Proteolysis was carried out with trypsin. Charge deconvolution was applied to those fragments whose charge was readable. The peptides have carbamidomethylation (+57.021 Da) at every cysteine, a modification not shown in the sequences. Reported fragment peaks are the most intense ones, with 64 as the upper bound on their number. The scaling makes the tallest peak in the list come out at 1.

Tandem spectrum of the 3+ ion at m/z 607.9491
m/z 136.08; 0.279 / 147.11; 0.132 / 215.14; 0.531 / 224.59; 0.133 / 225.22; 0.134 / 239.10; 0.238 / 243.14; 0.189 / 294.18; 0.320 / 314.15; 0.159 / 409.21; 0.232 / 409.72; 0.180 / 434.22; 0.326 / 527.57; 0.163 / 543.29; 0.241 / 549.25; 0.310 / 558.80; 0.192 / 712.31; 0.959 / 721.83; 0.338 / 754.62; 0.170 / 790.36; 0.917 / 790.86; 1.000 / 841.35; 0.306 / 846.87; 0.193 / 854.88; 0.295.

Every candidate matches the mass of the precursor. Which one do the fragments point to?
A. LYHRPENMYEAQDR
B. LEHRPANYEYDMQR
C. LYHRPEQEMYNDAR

Answer: B (LEHRPANYEYDMQR). A count of matched b and y ions gives 1 for A, 9 for B and 1 for C.

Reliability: near certain, 99%
Peak identities:
136.08 Imm-Y
215.14 a2
243.14 b2
409.72 b7^2
434.22 y3
549.25 y4
712.31 y5
721.83 y11^2
790.36 y12^2
790.86 y12^2 iso1
841.35 y6
854.88 y13^2